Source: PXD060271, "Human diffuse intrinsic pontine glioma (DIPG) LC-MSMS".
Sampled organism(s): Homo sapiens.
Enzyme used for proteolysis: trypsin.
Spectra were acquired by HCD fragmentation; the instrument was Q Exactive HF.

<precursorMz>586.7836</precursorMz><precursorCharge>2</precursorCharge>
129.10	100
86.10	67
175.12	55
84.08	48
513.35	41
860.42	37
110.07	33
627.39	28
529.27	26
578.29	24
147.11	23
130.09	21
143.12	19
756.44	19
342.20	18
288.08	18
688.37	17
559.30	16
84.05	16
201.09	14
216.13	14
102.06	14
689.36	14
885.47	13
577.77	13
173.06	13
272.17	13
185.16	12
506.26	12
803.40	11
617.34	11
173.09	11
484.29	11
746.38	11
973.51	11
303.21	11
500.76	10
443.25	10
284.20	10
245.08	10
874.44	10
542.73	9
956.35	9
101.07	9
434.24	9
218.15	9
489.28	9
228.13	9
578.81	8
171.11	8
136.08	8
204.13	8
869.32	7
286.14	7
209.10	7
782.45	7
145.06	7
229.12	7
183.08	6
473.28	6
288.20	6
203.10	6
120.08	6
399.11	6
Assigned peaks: [(175.12, "y1"), (513.35, "y4"), (627.39, "y5"), (756.44, "y6"), (885.47, "y7"), (443.25, "y7^2"), (500.76, "y8^2"), (529.27, "y9^2"), (173.06, "b2"), (288.08, "b3"), (434.24, "y7-18^2"), (399.11, "b4-18"), (145.06, "a2"), (577.77, "precursor-18^2"), (84.05, "immonium E-18"), (84.08, "immonium K-17"), (86.10, "immonium L/I"), (102.06, "immonium E")]
Putative peptide: N(deam)GDEENPLKR (0.99)
Modified residues: deamidation on N1
Elemental formula: C47H77N15O20
Mass error: +4.9 ppm
Organism: Homo sapiens
Order not fixed by the main ion series: P7-K9